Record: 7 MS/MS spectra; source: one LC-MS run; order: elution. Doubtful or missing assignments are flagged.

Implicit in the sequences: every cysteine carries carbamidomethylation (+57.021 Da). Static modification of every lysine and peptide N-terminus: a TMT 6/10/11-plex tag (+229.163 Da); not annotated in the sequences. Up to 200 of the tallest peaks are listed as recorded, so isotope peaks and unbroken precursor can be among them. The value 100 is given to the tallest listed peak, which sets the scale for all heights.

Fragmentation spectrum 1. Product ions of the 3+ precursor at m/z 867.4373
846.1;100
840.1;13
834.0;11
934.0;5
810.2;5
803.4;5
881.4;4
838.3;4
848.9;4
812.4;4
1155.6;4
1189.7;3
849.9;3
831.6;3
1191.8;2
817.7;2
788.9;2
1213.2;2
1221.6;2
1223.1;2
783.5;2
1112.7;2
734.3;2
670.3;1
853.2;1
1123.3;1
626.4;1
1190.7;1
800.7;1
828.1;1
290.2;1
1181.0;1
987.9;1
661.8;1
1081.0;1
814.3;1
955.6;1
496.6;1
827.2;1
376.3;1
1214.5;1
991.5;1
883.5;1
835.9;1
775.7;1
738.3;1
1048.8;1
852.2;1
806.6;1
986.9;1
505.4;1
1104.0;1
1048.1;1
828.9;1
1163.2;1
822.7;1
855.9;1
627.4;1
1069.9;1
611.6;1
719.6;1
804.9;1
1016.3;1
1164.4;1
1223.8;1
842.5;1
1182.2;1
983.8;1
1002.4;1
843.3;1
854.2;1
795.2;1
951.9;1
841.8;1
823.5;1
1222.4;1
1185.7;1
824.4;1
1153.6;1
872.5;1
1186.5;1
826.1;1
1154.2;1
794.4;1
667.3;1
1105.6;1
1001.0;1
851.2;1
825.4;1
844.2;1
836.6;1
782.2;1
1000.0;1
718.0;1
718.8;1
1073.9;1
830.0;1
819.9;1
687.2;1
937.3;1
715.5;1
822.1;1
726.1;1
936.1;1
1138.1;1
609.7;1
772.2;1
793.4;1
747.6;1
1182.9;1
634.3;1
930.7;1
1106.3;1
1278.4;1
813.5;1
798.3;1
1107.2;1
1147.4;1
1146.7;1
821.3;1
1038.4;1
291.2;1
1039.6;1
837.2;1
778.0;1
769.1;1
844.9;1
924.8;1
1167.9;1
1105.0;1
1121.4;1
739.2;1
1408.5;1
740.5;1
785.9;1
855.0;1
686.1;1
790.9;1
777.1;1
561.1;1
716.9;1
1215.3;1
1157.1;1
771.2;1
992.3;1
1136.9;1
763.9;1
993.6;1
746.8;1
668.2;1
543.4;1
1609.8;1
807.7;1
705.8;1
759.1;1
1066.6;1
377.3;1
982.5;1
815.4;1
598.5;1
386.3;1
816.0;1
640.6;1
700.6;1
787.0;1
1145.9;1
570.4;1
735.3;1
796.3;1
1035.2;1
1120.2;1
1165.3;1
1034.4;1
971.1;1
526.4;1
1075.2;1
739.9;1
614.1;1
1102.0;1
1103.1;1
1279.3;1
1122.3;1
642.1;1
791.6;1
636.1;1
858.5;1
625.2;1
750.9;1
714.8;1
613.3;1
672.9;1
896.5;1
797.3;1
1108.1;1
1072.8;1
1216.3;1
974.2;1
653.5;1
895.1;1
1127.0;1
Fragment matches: 934.0 -> y12^2
Putative peptide: M(ox)QNDTAENETTEKEEK (prob. 0.90)
Mass error: +0.3 ppm
Source protein: Caldesmon (CALD1, Q05682)
Location: 137-152
Precursor neutral mass: 2599.290 Da

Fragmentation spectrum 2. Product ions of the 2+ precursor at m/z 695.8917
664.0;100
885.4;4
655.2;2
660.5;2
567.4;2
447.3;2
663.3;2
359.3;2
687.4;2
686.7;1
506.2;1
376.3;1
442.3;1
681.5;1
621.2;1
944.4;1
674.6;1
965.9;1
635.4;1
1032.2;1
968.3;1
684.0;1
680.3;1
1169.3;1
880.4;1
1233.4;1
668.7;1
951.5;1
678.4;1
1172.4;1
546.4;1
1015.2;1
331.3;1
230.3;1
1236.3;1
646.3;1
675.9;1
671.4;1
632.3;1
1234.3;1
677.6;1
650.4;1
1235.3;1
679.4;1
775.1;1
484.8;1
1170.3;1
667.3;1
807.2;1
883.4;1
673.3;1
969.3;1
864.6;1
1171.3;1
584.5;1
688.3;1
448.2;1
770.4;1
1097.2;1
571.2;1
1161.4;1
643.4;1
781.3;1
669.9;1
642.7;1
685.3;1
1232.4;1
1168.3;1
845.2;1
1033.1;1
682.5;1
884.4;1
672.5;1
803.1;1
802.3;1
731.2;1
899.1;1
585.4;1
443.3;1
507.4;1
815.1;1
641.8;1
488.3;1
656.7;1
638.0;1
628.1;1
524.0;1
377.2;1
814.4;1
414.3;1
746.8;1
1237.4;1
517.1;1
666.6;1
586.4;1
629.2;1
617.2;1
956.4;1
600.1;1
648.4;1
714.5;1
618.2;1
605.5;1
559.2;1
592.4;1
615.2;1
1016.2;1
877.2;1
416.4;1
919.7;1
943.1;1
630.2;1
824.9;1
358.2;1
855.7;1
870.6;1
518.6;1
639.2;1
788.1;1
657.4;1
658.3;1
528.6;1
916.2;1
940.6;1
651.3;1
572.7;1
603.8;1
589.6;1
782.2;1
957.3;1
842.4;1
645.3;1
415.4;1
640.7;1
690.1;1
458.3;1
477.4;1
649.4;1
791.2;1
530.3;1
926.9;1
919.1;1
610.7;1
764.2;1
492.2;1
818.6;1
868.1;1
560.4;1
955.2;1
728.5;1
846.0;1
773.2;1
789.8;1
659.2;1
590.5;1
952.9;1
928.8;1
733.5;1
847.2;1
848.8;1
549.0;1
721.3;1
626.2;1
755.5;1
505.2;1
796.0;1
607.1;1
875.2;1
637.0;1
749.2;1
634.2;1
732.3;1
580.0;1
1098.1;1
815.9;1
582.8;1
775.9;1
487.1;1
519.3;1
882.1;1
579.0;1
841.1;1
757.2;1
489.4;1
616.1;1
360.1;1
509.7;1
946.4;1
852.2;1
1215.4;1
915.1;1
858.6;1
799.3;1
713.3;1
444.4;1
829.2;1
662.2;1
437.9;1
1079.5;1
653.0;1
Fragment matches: 660.5 -> y4 | 885.4 -> y6 +PQ
Putative peptide: EM(ox)PQNVAK (prob. 0.90)
Mass error: -0.2 ppm
Source protein: RNA-binding protein Nova-1 (NOVA1, P51513)
Location: 122-129
Precursor neutral mass: 1389.769 Da

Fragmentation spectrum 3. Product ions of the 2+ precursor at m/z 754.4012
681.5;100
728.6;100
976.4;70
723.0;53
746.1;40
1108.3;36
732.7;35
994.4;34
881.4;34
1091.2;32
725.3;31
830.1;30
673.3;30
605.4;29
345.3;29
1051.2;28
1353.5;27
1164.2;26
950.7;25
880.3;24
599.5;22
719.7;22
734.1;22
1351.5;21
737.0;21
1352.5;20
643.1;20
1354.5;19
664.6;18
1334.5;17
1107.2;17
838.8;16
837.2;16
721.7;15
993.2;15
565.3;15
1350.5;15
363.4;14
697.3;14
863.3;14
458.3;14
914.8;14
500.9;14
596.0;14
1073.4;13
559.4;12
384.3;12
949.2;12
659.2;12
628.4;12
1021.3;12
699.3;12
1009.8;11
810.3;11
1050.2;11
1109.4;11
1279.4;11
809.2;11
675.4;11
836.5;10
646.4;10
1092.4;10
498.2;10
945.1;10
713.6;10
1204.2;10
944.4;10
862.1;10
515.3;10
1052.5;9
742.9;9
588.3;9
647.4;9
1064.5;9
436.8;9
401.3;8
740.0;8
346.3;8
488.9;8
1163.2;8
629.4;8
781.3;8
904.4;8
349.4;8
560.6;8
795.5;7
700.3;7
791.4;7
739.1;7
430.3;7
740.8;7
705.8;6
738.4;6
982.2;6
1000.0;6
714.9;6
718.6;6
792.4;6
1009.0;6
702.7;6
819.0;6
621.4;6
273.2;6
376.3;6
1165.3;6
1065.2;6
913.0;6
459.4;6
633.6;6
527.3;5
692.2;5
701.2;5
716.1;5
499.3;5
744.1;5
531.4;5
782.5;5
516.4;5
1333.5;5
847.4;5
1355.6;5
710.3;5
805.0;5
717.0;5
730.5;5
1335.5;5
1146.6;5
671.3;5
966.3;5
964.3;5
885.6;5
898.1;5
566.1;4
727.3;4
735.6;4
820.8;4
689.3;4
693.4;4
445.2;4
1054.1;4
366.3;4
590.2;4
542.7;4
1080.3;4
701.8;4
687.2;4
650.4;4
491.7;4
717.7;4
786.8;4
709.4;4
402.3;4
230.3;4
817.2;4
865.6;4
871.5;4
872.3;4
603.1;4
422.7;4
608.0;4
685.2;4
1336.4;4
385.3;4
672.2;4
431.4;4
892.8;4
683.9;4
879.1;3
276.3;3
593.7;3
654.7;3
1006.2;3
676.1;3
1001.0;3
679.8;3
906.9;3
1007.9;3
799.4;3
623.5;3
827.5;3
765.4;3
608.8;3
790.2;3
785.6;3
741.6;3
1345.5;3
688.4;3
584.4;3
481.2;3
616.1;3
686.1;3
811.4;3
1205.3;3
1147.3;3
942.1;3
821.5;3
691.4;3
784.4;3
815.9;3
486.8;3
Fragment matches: 401.3 -> y3 +PER | 515.3 -> y4 +N | 699.3 -> y6 +AI | 345.3 -> b1 +D | 458.3 -> b2 +L | 559.4 -> b3 +T | 646.4 -> b4 +S | 809.2 -> b5 +Y | 880.3 -> b6 +A | 498.2 -> y4-NH3 | 430.3 -> a2 | 531.4 -> a3 | 628.4 -> y5 or b4-H2O | 459.4 -> b2+i | 700.3 -> y6+i
Putative peptide: DLTSYAINPER (prob. 0.99)
Mass error: -0.2 ppm
Source protein: BEN domain-containing protein 3 (BEND3, Q5T5X7)
Location: 669-679
Precursor neutral mass: 1506.788 Da

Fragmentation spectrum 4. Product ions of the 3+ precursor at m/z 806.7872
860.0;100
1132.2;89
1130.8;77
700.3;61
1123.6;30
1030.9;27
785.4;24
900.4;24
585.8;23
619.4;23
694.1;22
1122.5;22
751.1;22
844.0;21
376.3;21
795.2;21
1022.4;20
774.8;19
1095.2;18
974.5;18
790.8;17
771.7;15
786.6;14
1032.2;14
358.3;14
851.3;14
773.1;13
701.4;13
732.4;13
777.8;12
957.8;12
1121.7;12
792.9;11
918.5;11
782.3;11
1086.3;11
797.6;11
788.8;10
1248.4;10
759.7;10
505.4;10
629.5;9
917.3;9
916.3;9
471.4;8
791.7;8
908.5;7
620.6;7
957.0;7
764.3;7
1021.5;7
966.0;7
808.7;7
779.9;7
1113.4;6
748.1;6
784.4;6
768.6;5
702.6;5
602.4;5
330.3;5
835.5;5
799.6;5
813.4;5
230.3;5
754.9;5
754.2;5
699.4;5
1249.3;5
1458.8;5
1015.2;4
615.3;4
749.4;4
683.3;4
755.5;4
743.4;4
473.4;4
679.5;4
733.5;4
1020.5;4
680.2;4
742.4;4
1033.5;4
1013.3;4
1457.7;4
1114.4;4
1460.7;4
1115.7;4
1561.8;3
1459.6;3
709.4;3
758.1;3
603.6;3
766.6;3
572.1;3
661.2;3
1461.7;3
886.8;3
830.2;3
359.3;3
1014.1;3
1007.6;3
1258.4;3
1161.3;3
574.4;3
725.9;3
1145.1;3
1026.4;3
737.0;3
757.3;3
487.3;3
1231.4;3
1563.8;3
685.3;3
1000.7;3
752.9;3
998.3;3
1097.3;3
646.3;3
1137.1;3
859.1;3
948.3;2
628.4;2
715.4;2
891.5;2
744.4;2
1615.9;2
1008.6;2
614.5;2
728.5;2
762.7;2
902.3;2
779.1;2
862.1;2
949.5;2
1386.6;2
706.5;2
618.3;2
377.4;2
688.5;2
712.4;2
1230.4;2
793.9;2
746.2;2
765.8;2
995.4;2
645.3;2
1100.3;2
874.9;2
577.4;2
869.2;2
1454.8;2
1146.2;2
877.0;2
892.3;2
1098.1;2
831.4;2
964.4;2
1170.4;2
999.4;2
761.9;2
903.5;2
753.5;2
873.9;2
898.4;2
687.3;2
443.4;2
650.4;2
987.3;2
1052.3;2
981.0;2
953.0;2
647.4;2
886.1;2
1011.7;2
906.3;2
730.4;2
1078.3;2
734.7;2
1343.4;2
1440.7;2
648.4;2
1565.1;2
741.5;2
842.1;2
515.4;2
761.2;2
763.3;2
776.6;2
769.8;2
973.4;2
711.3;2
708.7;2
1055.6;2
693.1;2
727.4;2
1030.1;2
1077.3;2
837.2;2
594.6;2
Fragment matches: 376.3 -> y1 +K | 505.4 -> y2 +E | 619.4 -> y3 +N | 732.4 -> y4 +L | 918.5 -> y6 +DA | 860.0 -> y11^2 | 974.5 -> y13^2 +ND | 1030.9 -> y14^2 +I | 358.3 -> b1 +Q | 471.4 -> b2 +I | 700.3 -> b4 +ND | 813.4 -> b5 +L | 585.8 -> b6^2 +K | 629.5 -> b7^2 +S | 694.1 -> b8^2 +E | 751.1 -> b9^2 +N | 1615.9 -> b10 +D | 844.0 -> b11^2 +A | 957.8 -> b13^2 +LN | 330.3 -> a1 | 785.4 -> y5-H2O or a5 | 900.4 -> b12^2 or y6-H2O | 377.4 -> y1+i | 701.4 -> b4+i | 733.5 -> y4+i
Putative peptide: QINDLKSENDALNEK (prob. 0.99)
Mass error: +1.1 ppm
Source protein: Microtubule-associated tumor suppressor 1 (MTUS1, Q9ULD2)
Location: 1098-1112
Precursor neutral mass: 2417.340 Da

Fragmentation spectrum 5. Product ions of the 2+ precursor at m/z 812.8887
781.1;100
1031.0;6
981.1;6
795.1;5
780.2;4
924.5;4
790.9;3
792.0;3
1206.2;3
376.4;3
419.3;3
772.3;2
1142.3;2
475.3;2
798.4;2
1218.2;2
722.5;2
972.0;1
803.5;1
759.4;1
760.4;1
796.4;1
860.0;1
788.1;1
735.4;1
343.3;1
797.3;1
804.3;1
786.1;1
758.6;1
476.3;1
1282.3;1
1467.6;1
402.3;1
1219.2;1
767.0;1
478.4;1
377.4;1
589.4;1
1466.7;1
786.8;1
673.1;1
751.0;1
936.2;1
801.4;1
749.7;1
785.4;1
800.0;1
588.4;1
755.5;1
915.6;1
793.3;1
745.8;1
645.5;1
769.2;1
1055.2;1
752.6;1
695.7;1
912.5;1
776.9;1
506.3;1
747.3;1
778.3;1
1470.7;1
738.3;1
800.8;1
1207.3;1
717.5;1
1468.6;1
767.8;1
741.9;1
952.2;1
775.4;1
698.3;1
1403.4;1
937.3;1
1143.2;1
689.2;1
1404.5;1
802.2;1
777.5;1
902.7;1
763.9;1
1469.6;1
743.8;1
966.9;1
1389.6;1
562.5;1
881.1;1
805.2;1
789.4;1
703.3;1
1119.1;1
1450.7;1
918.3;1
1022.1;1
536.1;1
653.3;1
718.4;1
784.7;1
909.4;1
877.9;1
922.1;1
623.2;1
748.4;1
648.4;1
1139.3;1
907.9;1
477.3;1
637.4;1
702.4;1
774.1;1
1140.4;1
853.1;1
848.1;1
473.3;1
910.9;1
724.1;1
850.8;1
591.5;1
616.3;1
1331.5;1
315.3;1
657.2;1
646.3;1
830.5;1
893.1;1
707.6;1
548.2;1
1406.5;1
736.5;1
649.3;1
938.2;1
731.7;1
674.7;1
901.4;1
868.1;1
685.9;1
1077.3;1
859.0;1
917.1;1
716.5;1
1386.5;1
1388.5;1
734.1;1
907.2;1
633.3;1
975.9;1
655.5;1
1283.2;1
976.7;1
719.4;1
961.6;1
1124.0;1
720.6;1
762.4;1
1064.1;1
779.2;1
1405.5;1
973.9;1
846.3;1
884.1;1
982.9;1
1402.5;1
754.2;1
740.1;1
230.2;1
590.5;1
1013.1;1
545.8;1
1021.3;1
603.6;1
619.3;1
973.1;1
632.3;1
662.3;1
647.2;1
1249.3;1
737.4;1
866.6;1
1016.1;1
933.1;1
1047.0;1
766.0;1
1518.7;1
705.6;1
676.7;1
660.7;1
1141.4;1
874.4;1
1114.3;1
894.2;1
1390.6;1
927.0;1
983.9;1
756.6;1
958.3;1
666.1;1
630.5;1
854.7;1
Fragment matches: 1206.2 -> b7 | 790.9 -> y6-H2O | 1207.3 -> b7+i
Putative peptide: LYM(ox)YCTEPFR (prob. 0.90)
Mass error: +0.0 ppm
Source protein: Endoplasmic reticulum transmembrane helix translocase (ATP13A1, Q9HD20)
Location: 511-520
Precursor neutral mass: 1623.763 Da

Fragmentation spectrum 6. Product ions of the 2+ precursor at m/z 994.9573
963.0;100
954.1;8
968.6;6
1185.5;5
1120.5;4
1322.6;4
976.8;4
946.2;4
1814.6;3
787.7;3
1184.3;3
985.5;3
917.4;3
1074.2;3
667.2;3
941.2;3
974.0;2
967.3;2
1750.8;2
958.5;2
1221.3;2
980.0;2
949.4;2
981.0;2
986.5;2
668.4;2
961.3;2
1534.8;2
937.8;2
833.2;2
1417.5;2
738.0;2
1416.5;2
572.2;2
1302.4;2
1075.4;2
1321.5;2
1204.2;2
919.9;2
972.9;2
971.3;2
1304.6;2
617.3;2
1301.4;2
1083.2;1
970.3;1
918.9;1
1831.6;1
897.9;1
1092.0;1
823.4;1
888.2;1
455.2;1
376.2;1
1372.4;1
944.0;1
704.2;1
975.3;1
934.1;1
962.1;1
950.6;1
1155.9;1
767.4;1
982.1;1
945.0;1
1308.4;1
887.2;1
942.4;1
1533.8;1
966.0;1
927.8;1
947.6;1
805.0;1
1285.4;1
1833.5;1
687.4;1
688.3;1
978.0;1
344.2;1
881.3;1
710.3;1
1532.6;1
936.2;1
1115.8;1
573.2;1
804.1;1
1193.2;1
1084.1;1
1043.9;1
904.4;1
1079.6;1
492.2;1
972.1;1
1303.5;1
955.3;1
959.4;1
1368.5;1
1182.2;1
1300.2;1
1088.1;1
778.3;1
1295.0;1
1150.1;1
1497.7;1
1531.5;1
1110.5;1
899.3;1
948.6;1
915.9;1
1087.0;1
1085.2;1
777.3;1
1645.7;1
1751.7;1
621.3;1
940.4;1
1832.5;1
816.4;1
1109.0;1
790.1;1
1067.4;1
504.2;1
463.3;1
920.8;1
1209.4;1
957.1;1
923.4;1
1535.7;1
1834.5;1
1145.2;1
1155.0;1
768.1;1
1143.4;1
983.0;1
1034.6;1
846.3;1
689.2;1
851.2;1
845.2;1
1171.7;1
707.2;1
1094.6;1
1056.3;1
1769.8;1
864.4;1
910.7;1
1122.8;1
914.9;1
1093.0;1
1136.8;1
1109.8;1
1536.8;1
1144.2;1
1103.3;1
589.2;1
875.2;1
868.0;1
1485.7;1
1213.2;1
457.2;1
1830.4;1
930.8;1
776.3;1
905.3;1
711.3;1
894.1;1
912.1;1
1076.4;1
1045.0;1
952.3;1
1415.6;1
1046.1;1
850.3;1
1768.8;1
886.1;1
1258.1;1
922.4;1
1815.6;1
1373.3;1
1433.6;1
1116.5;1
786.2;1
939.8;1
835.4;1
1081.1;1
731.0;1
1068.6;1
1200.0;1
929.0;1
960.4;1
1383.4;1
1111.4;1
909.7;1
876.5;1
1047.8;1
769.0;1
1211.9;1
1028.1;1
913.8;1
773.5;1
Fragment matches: 1074.2 -> b7 | 1221.3 -> b8 +F | 1814.6 -> b13 | 1075.4 -> b7+i | 1815.6 -> b13+i
Putative peptide: NCISEQLFM(ox)EMADR (prob. 0.55); alternatively NCISEQLFMEM(ox)ADR (prob. 0.35)
Source protein: Alpha-N-acetylgalactosaminidase (NAGA, P17050)
Location: 48-61
Precursor neutral mass: 1987.900 Da

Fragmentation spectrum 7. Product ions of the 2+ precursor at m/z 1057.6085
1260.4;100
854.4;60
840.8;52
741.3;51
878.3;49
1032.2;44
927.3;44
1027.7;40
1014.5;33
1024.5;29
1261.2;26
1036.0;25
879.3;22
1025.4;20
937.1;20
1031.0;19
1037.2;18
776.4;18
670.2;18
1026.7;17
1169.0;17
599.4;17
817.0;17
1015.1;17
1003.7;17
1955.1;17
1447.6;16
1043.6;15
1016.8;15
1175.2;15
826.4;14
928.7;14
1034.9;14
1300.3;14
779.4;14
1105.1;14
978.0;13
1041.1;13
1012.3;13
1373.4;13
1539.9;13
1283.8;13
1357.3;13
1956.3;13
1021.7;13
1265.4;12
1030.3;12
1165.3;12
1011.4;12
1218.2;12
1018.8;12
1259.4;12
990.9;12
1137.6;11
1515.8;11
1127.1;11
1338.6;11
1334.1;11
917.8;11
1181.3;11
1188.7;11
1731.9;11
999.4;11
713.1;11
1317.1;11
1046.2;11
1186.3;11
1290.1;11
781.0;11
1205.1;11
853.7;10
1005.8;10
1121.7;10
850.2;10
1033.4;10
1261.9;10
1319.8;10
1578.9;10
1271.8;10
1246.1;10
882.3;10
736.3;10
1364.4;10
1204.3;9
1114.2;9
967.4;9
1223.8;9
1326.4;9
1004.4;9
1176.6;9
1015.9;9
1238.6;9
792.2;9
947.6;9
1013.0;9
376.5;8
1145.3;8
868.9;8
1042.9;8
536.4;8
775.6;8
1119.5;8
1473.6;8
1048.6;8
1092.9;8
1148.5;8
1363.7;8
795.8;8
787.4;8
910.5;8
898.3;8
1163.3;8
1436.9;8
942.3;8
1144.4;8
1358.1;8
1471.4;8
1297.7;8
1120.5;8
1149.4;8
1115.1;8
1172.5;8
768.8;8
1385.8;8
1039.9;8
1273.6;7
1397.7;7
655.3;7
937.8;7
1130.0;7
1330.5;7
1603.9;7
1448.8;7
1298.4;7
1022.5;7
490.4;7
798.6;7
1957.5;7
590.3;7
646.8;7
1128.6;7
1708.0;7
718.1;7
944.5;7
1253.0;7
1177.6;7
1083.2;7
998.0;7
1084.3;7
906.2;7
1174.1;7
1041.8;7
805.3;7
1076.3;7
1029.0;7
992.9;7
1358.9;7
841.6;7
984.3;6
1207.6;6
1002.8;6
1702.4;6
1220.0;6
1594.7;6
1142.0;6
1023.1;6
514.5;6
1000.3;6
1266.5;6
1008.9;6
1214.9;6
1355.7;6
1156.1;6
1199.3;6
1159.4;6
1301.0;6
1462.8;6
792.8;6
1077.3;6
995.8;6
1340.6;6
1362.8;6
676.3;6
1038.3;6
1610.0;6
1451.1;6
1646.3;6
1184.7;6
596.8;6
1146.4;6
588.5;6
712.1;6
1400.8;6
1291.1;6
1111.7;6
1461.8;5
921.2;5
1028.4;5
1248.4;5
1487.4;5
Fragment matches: 536.4 -> y2 +CK | 736.3 -> y4 +AE | 850.2 -> y5 +N | 1260.4 -> y9 | 1515.8 -> y12 +AAL | 599.4 -> b3 +LQQ | 670.2 -> b4 +A | 741.3 -> b5 +A | 854.4 -> b6 +L | 1578.9 -> b13 | 826.4 -> a6 | 1048.6 -> precursor-H2O^2 | 1261.2 -> y9+i
Putative peptide: LQQAALPLLSNAECK (prob. 0.99)
Mass error: +2.5 ppm
Precursor neutral mass: 2113.202 Da

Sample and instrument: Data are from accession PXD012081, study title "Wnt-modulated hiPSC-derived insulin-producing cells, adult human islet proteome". The analysed material came from Homo sapiens. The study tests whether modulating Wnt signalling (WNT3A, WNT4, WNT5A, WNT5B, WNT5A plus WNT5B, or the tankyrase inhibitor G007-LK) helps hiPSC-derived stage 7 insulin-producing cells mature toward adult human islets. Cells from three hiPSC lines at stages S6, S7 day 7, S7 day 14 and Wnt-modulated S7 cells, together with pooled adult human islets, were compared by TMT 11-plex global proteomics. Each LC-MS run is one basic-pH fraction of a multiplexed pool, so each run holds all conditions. Sample conditions: run type: fraction series; material: hiPSC-derived pancreatic endocrine cells and adult pancreatic islets (mixed in TMT pool); extract: basic pH reversed-phase peptide fraction. The peptides result from digestion with trypsin. MS instrument: Orbitrap Fusion | fragmentation: CID. Fragment masses are of low resolution, good to about 0.5 m/z.